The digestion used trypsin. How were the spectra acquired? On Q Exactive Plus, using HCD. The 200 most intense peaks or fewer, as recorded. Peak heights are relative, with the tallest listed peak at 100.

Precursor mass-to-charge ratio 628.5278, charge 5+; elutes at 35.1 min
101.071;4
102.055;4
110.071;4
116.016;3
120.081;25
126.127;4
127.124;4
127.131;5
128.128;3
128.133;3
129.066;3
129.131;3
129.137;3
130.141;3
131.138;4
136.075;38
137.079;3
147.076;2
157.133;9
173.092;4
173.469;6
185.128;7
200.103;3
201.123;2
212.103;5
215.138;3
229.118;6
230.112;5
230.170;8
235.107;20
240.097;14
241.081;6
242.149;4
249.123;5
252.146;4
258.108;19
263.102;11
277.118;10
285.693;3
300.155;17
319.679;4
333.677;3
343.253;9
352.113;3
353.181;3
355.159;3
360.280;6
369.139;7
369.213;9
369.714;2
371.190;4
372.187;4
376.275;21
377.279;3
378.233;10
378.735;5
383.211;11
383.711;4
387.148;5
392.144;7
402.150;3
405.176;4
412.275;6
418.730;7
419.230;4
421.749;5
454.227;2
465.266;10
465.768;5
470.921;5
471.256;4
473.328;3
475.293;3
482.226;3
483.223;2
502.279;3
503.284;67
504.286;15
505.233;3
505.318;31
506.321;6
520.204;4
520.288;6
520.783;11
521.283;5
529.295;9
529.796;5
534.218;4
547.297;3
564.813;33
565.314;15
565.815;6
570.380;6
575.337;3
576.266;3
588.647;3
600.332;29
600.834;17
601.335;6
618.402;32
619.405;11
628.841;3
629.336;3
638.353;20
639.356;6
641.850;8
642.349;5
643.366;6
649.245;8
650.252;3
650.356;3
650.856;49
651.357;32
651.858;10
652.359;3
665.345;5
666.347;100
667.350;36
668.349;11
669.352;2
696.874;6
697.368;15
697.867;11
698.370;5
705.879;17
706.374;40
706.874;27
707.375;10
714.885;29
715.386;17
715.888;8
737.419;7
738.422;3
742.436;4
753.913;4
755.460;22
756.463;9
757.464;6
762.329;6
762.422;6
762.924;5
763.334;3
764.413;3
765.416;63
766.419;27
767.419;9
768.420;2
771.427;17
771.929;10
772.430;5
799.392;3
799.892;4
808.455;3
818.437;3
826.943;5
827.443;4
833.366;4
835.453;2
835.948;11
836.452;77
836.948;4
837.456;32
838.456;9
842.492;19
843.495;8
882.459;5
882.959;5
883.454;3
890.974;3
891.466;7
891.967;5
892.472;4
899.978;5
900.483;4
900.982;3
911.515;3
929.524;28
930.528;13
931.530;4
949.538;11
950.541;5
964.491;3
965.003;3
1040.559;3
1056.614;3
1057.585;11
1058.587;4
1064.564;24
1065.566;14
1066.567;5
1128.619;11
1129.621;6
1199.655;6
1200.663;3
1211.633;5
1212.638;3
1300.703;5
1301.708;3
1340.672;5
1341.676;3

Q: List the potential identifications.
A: [TMT6plex]-LC[Carbamidomethyl]YVALDFEQEIQTAAQSSHLEK[TMT6plex]
How sure: high
Other contenders: none

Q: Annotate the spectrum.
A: y1 = 376.275, y2 = 505.318, y3 = 618.402, y4 = 755.460, y4^2 = 378.233, y5 = 842.492, y5^2 = 421.749, y6 = 929.524, y6^2 = 465.266, y7 = 1057.585, y7^2 = 529.295, y8 = 1128.619, y8^2 = 564.813, y9 = 1199.655, y9^2 = 600.332, y10 = 1300.703, y10^2 = 650.856, y11^2 = 714.885, y12^2 = 771.427, y13^2 = 835.948, y14^2 = 899.978, y15^2 = 964.491, b1 = 343.253, b2 = 503.284, b3 = 666.347, b4 = 765.416, b5 = 836.452, b6 = 949.538, b7 = 1064.564, b8 = 1211.633, b9 = 1340.672, y6-H2O = 911.515, y7-NH3 = 1040.559, y7-H2O^2 = 520.288, y7-NH3^2 = 520.783, y10-H2O^2 = 641.850, y11-H2O^2 = 705.879, y11-NH3^2 = 706.374, y12-H2O^2 = 762.422, y13-H2O^2 = 826.943, y14-H2O^2 = 890.974, y14-NH3^2 = 891.466, b5-H2O = 818.437, a2 = 475.293, a3 = 638.353, a4 = 737.419, a5 = 808.455, internal AL-CO = 157.133, internal TA = 173.092, internal AL = 185.128, internal AQ = 200.103, internal LD-CO = 201.123, internal QT-H2O = 212.103, internal LD = 229.118, internal QT = 230.112, internal DF-CO = 235.107, internal EQ-H2O = 240.097, internal IQ = 242.149, internal FE-CO = 249.123, internal EQ = 258.108, internal DF = 263.102, internal FE = 277.118, internal ALD = 300.155, internal QEI-H2O = 353.181, internal EQE-H2O = 369.139, internal QEI = 371.190, internal QTAA = 372.187, internal EQE = 387.148, internal DFE = 392.144, internal FEQ = 405.176, internal DFEQ = 520.204, internal FEQE = 534.218, imm Q = 101.071, imm E = 102.055, imm H = 110.071, imm F = 120.081, imm Y = 136.075, tag ion = 230.170, reporter ion = 126.127, reporter ion = 127.124, reporter ion = 127.131, reporter ion = 128.128, reporter ion = 128.133, reporter ion = 129.131, reporter ion = 129.137, reporter ion = 130.141, reporter ion = 131.138, imm Y 13C = 137.079, y1 13C = 377.279, y4^2 13C = 378.735, y6^2 13C = 465.768, b2 13C = 504.286, y2 13C = 506.321, y7-NH3^2 13C = 521.283, y7^2 13C = 529.796, y8^2 13C = 565.314, y8^2 13C2 = 565.815, y9^2 13C = 600.834, y9^2 13C2 = 601.335, y3 13C = 619.405, a3 13C = 639.356, y10-H2O^2 13C = 642.349, y10^2 13C = 651.357, y10^2 13C2 = 651.858, y10^2 13C3 = 652.359, b3 13C = 667.350, b3 13C2 = 668.349, b3 13C3 = 669.352, y11-NH3^2 13C = 706.874, y11-NH3^2 13C2 = 707.375, y11^2 13C = 715.386, y11^2 13C2 = 715.888, a4 13C = 738.422, y4 13C = 756.463, y4 13C2 = 757.464, y12-H2O^2 13C = 762.924, b4 13C = 766.419, b4 13C2 = 767.419, b4 13C3 = 768.420, y12^2 13C = 771.929, y12^2 13C2 = 772.430, y13-H2O^2 13C = 827.443, b5 13C = 837.456, b5 13C2 = 838.456, y5 13C = 843.495, y14-NH3^2 13C = 891.967, y14-NH3^2 13C2 = 892.472, y14^2 13C = 900.483, y14^2 13C2 = 900.982, y6 13C = 930.528, y6 13C2 = 931.530, b6 13C = 950.541, y7 13C = 1058.587, b7 13C = 1065.566, b7 13C2 = 1066.567, y8 13C = 1129.621, y9 13C = 1200.663, b8 13C = 1212.638, y10 13C = 1301.708, b9 13C = 1341.676